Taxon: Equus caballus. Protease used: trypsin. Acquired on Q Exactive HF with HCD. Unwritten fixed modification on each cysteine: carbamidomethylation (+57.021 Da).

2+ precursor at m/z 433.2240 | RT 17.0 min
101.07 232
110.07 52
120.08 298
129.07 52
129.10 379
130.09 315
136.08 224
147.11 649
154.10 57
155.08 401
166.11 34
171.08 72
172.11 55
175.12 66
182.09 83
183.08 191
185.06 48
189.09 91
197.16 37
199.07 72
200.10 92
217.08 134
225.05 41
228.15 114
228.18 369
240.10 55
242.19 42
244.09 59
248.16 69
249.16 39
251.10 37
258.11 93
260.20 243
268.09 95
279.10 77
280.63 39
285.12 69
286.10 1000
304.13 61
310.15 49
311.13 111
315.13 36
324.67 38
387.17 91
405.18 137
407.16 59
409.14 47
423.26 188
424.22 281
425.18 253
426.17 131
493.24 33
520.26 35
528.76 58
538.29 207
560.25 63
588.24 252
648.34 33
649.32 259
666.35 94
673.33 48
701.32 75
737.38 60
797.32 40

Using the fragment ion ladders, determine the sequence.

The uncharged mass of the precursor at m/z 433.2240 (2+) is 864.433 Da.

y series | from C-terminus | start H2O + H+ (19.018):
y1 147.11: +128.09 = K
y2 260.20: +113.09 = L/I
y3 423.26: +163.06 = Y
y4 538.29: +115.03 = D
y5 666.35: +128.06 = Q
y6 737.38: +71.03 = A
Interval from the last y ion to the full peptide (MH+): 128.06 = Q

matched_peptide = QAQDYLK; calculated_mass = 864.434 Da. The mass differences alone cannot distinguish L from I.

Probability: 0.99
Identified fragments: [(147.11, "y1"), (260.20, "y2"), (423.26, "y3"), (538.29, "y4"), (666.35, "y5"), (737.38, "y6"), (200.10, "b2"), (129.10, "y1-18"), (130.09, "y1-17"), (242.19, "y2-18"), (648.34, "y5-18"), (649.32, "y5-17"), (324.67, "y5-18^2"), (182.09, "b2-18"), (183.08, "b2-17"), (310.15, "b3-18"), (311.13, "b3-17"), (425.18, "b4-18"), (426.17, "b4-17"), (588.24, "b5-18"), (101.07, "a1"), (172.11, "a2"), (424.22, "p-18^2"), (244.09, "int QD"), (251.10, "int DY-28"), (279.10, "int DY"), (315.13, "int AQD"), (407.16, "int QDY"), (136.08, "imm(Y)")]